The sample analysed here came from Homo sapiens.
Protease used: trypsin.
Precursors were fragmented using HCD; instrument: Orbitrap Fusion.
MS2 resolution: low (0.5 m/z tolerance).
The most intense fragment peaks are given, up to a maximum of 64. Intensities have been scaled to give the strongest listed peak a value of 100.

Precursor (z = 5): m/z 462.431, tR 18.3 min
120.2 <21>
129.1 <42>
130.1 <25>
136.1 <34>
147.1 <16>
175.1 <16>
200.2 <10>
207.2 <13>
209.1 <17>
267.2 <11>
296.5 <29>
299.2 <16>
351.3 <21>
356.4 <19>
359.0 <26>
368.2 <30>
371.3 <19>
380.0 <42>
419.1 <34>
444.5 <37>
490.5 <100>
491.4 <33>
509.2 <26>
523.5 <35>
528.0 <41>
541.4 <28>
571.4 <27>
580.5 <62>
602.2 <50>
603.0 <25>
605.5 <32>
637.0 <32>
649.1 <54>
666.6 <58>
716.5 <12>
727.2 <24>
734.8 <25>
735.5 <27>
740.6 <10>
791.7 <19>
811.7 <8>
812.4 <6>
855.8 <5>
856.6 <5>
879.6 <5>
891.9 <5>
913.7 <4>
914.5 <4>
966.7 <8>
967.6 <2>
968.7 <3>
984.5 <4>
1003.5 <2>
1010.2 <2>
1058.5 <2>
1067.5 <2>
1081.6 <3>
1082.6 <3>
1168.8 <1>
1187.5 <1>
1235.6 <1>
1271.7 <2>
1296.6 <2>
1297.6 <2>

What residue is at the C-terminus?
It is lysine (K).

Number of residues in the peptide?
Number of residues: 19.

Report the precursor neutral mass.
That works out to 2307.119 Da: (m/z − 1.00728) × 5.

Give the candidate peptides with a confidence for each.
FAHGNAELHEWEERRDALK
Estimated confidence: 99%

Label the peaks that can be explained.
120.2: immonium F
129.1: y1-H2O+
147.1: y1+
207.2: b4++
356.4: b3+
380.0: y6++
444.5: y7++ or y10+++
490.5: y11+++
509.2: b5-H2O+ or y8++
528.0: y12+++
602.2: y9++ or y5+
666.6: y10++
727.2: b7+
734.8: y11++
740.6: y6-H2O+
791.7: y12++
855.8: y13++
891.9: y14++

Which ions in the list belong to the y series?
y1, y6, y10, y11, y12, y13 and y14.